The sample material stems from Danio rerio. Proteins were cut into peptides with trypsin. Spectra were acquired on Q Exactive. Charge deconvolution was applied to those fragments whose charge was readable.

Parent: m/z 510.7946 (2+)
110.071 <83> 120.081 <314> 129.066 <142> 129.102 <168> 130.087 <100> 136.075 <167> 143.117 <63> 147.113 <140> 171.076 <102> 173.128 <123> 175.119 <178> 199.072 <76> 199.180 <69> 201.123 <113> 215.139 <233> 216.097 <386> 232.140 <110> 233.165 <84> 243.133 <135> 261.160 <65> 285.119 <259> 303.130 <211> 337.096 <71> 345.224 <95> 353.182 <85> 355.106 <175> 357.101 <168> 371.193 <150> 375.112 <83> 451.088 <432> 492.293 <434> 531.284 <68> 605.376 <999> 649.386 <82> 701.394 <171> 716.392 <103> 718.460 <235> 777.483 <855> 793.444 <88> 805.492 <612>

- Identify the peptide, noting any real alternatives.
  TNSILFIGR
How sure: 98%

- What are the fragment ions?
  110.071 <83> [?] 120.081 <314> [imm. F] 129.066 <142> [?] 129.102 <168> [?] 130.087 <100> [?] 136.075 <167> [?] 143.117 <63> [?] 147.113 <140> [?] 171.076 <102> [?] 173.128 <123> [int(SI-CO)] 175.119 <178> [y1] 199.072 <76> [b2-NH3] 199.180 <69> [?] 201.123 <113> [int(SI)] 215.139 <233> [?] 216.097 <386> [b2] 232.140 <110> [y2] 233.165 <84> [int(LF-CO)] 243.133 <135> [?] 261.160 <65> [int(LF)] 285.119 <259> [b3-H2O] 303.130 <211> [b3] 337.096 <71> [?] 345.224 <95> [y3] 353.182 <85> [?] 355.106 <175> [?] 357.101 <168> [?] 371.193 <150> [?] 375.112 <83> [?] 451.088 <432> [?] 492.293 <434> [y4] 531.284 <68> [?] 605.376 <999> [y5] 649.386 <82> [?] 701.394 <171> [?] 716.392 <103> [?] 718.460 <235> [y6] 777.483 <855> [?] 793.444 <88> [?] 805.492 <612> [y7]

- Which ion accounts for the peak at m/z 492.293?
  At m/z 492.293 the ion is y4, which denotes the last 4 residues (FIGR), charge 1+.